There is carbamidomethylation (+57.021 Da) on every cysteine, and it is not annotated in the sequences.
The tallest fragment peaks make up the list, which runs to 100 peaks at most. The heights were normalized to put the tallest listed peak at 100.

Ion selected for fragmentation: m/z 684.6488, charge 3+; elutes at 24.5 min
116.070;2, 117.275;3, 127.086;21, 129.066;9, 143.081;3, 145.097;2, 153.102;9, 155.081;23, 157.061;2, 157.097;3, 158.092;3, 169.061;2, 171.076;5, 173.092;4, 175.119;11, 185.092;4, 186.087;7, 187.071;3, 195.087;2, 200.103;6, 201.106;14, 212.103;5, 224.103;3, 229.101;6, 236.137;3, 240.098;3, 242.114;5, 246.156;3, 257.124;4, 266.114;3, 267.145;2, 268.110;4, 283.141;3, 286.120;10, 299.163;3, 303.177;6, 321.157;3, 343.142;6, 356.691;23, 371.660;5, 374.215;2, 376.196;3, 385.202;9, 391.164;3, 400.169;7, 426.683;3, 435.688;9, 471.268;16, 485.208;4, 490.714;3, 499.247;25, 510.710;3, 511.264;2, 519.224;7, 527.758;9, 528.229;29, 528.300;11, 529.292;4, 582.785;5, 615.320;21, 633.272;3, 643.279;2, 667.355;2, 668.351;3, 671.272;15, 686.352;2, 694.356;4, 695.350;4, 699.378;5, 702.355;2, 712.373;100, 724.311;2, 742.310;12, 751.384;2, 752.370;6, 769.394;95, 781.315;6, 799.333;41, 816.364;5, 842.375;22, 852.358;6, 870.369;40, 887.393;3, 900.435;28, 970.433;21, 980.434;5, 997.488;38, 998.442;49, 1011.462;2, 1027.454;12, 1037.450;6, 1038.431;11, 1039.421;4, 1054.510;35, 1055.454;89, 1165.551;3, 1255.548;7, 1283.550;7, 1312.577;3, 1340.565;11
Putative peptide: (fo)-QGDRGEAGAQGPMGPSGPAGAR (good, 90%)
Molecular formula: C81H130N30O31S; Theoretical neutral mass: 2050.9239 Da; Error: +0.3 ppm; Cleavages seen: 17 of 21; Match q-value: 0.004; Organism: Homo sapiens; Precursor neutral mass: 2050.925 Da; Order taken from the database: G2-R4, G5-E6, S16-G17
Assigned peaks:
127.086 → int. GP-CO
129.066 → a_1
155.081 → int. GP
157.061 → b_1
157.097 → int. PS-CO
158.092 → y_1-NH3
169.061 → int. GE-H2O
175.119 → y_1
185.092 → int. PS
186.087 → a_2
187.071 → int. GE
200.103 → int. AQ
201.106 → int. PM-CO
224.103 → int. GPS-H2O
229.101 → int. PM
236.137 → y_5++
242.114 → int. GPS
246.156 → y_2
257.124 → int. GAQ
283.141 → int. QGP
286.120 → int. GPM
303.177 → y_3
343.142 → int. GPMG
356.691 → y_8++
371.660 → b_7++
374.215 → y_4
376.196 → y_9-H2O++
385.202 → y_9++
391.164 → b_8-H2O++
400.169 → b_8++
426.683 → b_9-H2O++
435.688 → b_9++
471.268 → y_5
485.208 → b_4
490.714 → b_10-H2O++
499.247 → y_11++
511.264 → y_6-NH3
519.224 → b_11-H2O++
527.758 → y_12++
528.229 → b_11++
582.785 → y_13-H2O++
615.320 → y_7
633.272 → b_13-H2O++
643.279 → a_6
671.272 → b_6
695.350 → y_8-NH3
712.373 → y_8
742.310 → b_7
751.384 → y_9-H2O
752.370 → y_9-NH3
769.394 → y_9
781.315 → b_8-H2O
799.333 → b_8
842.375 → a_9
852.358 → b_9-H2O
870.369 → b_9
900.435 → y_10
997.488 → y_11
1027.454 → a_11
1038.431 → b_11-NH3
1054.510 → y_12
1055.454 → b_11
1165.551 → y_13-NH3
1255.548 → a_13
1283.550 → b_13
1312.577 → a_14
1340.565 → b_14

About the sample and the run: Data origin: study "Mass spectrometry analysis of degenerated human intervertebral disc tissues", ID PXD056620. The sample was obtained from Homo sapiens. Sample conditions: material: intervertebral disc; clinical group: degenerative disc disease. Cleavage enzyme: trypsin. Spectra were acquired by HCD fragmentation; the instrument was Q Exactive HF.